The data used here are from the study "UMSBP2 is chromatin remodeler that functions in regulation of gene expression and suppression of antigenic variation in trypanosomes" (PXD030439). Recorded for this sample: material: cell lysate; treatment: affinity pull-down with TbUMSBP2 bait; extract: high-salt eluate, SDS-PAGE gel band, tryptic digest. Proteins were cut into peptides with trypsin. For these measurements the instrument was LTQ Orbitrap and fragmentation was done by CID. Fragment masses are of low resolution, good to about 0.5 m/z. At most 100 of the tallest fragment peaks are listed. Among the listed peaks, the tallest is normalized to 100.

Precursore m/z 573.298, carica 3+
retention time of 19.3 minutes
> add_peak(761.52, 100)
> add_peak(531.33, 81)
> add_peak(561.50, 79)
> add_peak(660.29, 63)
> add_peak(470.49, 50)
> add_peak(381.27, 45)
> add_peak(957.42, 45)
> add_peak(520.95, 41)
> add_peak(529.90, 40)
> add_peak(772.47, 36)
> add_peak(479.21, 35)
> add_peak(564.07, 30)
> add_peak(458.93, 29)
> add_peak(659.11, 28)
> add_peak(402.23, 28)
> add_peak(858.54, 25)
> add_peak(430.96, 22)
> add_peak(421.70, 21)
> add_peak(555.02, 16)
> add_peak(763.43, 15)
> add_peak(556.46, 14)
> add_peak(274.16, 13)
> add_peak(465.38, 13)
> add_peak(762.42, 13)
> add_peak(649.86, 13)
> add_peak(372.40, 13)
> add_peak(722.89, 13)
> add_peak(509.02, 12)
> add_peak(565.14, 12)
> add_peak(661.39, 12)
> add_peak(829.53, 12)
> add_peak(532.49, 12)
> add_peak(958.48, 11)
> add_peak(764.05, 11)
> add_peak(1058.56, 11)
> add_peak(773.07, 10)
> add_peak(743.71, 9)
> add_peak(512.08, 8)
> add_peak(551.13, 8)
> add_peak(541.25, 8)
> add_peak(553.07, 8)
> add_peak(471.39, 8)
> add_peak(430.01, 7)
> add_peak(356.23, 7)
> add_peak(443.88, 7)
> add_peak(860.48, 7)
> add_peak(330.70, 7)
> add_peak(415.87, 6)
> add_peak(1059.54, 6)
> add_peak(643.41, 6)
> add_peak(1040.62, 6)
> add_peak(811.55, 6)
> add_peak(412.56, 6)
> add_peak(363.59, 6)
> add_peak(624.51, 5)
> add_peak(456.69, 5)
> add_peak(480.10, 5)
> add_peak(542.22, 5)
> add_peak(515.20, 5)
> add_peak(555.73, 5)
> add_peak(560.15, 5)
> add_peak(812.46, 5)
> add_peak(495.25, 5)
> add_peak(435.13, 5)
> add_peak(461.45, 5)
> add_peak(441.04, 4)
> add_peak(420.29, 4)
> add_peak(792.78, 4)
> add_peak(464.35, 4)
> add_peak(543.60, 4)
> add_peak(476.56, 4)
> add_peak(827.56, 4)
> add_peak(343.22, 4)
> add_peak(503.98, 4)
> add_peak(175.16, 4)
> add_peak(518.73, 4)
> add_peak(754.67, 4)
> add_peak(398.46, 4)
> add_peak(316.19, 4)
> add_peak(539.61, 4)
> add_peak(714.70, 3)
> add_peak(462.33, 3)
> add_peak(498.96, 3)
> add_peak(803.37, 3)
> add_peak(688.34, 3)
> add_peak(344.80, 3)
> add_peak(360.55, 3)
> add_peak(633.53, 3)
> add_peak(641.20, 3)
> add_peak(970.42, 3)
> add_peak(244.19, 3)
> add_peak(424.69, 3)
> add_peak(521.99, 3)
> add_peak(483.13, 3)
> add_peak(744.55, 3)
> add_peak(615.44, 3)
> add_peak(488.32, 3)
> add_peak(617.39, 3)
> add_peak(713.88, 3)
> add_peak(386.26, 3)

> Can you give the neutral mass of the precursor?
Computed: 1716.872 Da. Method: (m/z − 1.00728) × 3.

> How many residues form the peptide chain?
15 residues in total.

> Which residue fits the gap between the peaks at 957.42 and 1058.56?
The residue mass of threonine (T) is 101.05, which matches the gap of 101.14.

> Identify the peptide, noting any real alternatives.
KLTQGNTDVTEEQVR [high]

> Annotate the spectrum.
175.16: y1; 274.16: y2; 402.23: y3; 531.33: y4; 660.29: y5; 761.52: y6; 381.27: y6²⁺; 860.48: y7; 430.96: y7²⁺; 488.32: y8²⁺; 688.34: y12²⁺; 343.22: b3; 372.40: b7²⁺; 858.54: b8; 957.42: b9; 479.21: b9²⁺; 1058.56: b10; 529.90: b10²⁺; 659.11: b12²⁺; 722.89: b13²⁺; 772.47: b14²⁺; 470.49: b9-H2O²⁺; 520.95: b10-H2O²⁺; 649.86: b12-H2O²⁺; 763.43: b14-H2O²⁺; 532.49: y4 isotope; 661.39: y5 isotope; 762.42: y6 isotope; 958.48: b9 isotope; 1059.54: b10 isotope

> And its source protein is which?
Adenylosuccinate lyase (Tb09.160.5560, Q38EJ2), residues 422 to 436.